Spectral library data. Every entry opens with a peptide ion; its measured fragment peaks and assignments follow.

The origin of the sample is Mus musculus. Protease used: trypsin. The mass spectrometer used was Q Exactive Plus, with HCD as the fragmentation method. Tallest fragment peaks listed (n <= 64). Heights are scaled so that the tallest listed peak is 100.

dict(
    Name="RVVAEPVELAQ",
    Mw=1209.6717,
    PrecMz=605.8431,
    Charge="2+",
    msms={84.045: (20, "E-H2O immonium"), 84.081: 13, 86.097: (80, "L/I immonium"), 97.833: 5, 101.071: (9, "Q immonium"), 102.055: (17, "E immonium"), 104.053: 4, 110.071: 42, 120.081: 20, 129.102: 15, 130.050: (39, "y1-NH3"), 130.086: 6, 133.043: 4, 136.075: 22, 138.066: 4, 143.118: (5, "int. VA-CO"), 147.076: (77, "y1"), 147.112: 11, 158.092: 5, 169.096: 5, 169.133: (4, "int. PV-CO"), 171.112: (5, "int. VA"), 175.119: 25, 178.133: 5, 184.060: 5, 197.128: (7, "int. PV"), 201.087: (13, "y2-NH3"), 215.138: (5, "int. EL-CO"), 216.098: 4, 218.113: (38, "y2"), 223.155: 33, 243.133: (4, "int. EL"), 244.092: 12, 248.160: 6, 251.149: 18, 271.176: 4, 315.168: 6, 318.180: (9, "b6-NH3++"), 326.171: (13, "int. EPV"), 326.692: (16, "b6++"), 343.160: 7, 362.230: 4, 376.226: (5, "b7++"), 397.207: (4, "int. VAEP"), 418.247: 5, 426.283: (4, "b4"), 440.747: (6, "b8++"), 474.268: 5, 527.328: (5, "a5"), 545.300: 4, 555.323: (48, "b5"), 588.357: 5, 723.446: (10, "a7"), 751.444: (25, "b7"), 796.417: 4, 852.492: (9, "a8"), 871.449: 6, 880.486: (100, "b8"), 959.495: 14, 965.578: (13, "a9"), 993.571: (21, "b9"), 1036.613: (23, "a10"), 1064.608: (24, "b10"), 1072.573: 4}
)
Reliability: 0.99

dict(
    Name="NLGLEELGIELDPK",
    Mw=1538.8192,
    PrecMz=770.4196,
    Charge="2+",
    msms={120.081: 73, 129.102: (17, "y1-H2O"), 130.086: (6, "y1-NH3"), 136.075: 16, 141.102: 6, 143.118: (31, "int. LG-CO"), 147.112: (14, "y1"), 155.118: 10, 159.092: 7, 171.113: (28, "int. LG"), 175.119: 20, 183.112: 18, 200.139: (95, "a2"), 201.123: 13, 211.107: (13, "b2-NH3"), 219.149: 17, 226.154: (14, "y2-H2O"), 228.134: (82, "b2"), 243.133: (11, "int. LE"), 244.165: (100, "y2"), 259.091: (9, "int. EE"), 268.129: (9, "b3-NH3"), 285.155: (54, "b3"), 288.202: 20, 300.155: (15, "int. GLE"), 318.180: 10, 358.160: (7, "int. ELD"), 359.194: (9, "y3"), 362.170: 8, 372.177: (6, "int. LEE"), 395.228: 6, 411.186: 7, 413.238: (7, "int. LGLE"), 429.198: (11, "int. GLEE"), 472.275: (9, "y4"), 492.255: 36, 493.259: 37, 514.281: 7, 524.272: 10, 528.269: 8, 542.278: 11, 599.299: 6, 601.318: (12, "y5"), 641.352: 12, 712.381: 6, 714.401: (7, "y6"), 766.396: 6, 766.900: 16, 767.400: 19, 884.507: (19, "y8"), 888.468: 8, 899.432: 9, 945.978: 9, 946.482: 12, 995.524: 7, 996.012: 8, 1013.547: (16, "y9"), 1014.565: 8, 1041.529: 7, 1069.540: 12, 1142.597: (16, "y10"), 1255.665: (6, "y11"), 1312.698: (21, "y12"), 1399.685: 6}
)
Reliability: 0.99